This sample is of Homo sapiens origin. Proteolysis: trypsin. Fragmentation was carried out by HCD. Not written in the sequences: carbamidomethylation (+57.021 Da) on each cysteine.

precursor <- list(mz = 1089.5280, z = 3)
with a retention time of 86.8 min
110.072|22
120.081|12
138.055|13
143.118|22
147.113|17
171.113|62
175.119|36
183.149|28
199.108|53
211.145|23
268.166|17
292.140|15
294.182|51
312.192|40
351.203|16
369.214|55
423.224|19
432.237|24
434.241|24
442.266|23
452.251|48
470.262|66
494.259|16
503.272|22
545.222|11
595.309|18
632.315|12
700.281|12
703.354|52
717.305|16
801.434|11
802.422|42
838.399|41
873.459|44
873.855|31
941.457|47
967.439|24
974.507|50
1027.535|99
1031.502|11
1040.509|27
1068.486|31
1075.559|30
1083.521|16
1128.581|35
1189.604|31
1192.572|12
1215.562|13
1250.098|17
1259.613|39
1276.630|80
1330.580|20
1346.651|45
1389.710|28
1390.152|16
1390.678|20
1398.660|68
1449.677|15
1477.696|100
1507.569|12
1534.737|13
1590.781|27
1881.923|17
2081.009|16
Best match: TPIGTPAMNMATPTPGHIMSMTPEQLQAWR isolated at M+1, 90%
Mods: none; Elemental formula: C141H225N39O42S4; Theoretical neutral mass: 3264.5552 Da; Matched intensity: 62%; Protein match: Splicing factor 3B subunit 1 (SF3B1, O75533); Taxon: Homo sapiens; Order taken from the database: T1-P2, P6-T12, P13-T14, P15-H17, P23-E24, Q25-Q27, A28-W29
What each peak is: [(175.119, "y(1)"), (432.237, "y(3)"), (801.434, "y(6)"), (1027.535, "y(8)"), (1128.581, "y(9)"), (1259.613, "y(10)"), (1346.651, "y(11)"), (1477.696, "y(12)"), (1590.781, "y(13)"), (1881.923, "y(16)"), (941.457, "y(16)++"), (1040.509, "y(18)++"), (1398.660, "y(25)++"), (199.108, "b(2)"), (312.192, "b(3)"), (369.214, "b(4)"), (470.262, "b(5)"), (838.399, "b(17)++"), (1031.502, "y(18)-H2O++"), (1390.152, "y(25)-NH3++"), (294.182, "b(3)-H2O"), (351.203, "b(4)-H2O"), (452.251, "b(5)-H2O"), (1068.486, "b(11)-NH3"), (171.113, "a(2)"), (442.266, "a(5)"), (1083.521, "p-NH3+++"), (183.149, "internal-PI-CO"), (211.145, "internal-PI"), (268.166, "internal-PIG"), (292.140, "internal-PGH"), (545.222, "internal-PAMNM"), (110.072, "imm H")]